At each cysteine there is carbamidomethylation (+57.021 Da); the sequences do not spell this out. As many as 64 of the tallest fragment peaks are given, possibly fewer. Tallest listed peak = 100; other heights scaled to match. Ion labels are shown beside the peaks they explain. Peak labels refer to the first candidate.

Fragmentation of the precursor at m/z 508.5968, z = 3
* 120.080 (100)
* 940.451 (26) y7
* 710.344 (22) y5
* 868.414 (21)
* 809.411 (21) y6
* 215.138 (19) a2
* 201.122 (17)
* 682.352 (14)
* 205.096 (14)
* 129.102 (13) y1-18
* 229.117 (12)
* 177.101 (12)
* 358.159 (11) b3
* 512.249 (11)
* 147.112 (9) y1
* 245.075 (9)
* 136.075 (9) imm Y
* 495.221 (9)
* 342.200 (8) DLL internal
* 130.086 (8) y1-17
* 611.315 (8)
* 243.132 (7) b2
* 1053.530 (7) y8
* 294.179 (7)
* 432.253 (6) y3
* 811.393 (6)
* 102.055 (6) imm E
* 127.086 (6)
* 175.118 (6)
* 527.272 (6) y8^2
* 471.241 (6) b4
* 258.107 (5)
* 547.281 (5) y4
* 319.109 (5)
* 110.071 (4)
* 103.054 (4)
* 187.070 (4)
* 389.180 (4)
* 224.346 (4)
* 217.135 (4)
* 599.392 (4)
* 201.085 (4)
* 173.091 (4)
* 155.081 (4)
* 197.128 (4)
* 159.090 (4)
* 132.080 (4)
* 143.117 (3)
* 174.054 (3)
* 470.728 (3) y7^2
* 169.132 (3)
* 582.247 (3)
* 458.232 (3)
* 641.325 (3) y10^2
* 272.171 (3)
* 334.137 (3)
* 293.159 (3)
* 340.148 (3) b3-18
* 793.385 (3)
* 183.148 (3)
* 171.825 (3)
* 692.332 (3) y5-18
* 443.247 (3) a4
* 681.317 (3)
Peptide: LEDLLMVYDREK
Reliability: almost certain, 99%
Alternatives: -
Elemental formula: C67H110N16O22S
Error: -1.0 ppm
Explained intensity: 37%
Bonds covered: 9 of 11

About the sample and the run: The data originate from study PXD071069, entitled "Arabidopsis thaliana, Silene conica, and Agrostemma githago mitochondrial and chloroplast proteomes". The sample: organism: Arabidopsis thaliana; strain: Col-0; material: purified chloroplasts from rosette leaves; time: about 9 weeks after sowing; medium: potting mix, short day (10 h light); extract: PreOmics iST lysis, S-trap tryptic digest. The protease here was trypsin. Mass spectrometer Q Exactive HF, fragmentation HCD.